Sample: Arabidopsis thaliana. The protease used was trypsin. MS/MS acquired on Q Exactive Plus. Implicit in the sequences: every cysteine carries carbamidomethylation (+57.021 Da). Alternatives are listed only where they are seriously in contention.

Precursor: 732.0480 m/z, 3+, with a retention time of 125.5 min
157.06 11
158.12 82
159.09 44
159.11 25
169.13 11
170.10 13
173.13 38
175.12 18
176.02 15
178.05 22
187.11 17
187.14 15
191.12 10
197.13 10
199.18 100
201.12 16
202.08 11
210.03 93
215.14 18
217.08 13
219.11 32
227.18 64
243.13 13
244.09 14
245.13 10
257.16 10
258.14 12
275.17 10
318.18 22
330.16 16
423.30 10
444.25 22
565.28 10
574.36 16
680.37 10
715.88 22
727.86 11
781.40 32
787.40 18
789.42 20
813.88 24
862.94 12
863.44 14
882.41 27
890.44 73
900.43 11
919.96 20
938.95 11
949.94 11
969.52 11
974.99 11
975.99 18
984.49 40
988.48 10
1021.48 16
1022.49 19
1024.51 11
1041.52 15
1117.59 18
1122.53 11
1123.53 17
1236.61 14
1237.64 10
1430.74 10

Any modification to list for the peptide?
No modifications to list.

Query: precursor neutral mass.
2193.122 Da = 3 × (m/z − 1.00728).

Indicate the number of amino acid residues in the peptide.
It contains 19 residues.

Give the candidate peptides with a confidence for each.
LLENYMAEIASDRNVSLQK
Reliability: 0.90
Other contenders: none close

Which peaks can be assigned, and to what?
199.18 is a2 | 227.18 is b2 | 984.49 is y17^2 | 781.40 is y14^2 | 715.88 is y13^2 | 919.96 is y16^2 | 1117.59 is y10 | 574.36 is y5 | 863.44 is y15^2 13C | 258.14 is y2-17 | 862.94 is y15^2 | 1024.51 is b18^2 | 257.16 is y2-18 | 275.17 is y2 | 680.37 is y12^2

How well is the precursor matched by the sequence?
The error is +5.6 ppm, given a calculated m/z of 732.0439.

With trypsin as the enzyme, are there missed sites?
n = 1; after R13.

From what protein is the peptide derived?
BTB/POZ domain-containing protein SR1IP1 (SR1IP1, Q66GP0), residues 377 to 395; the same sequence is also encoded elsewhere (other genes: 1).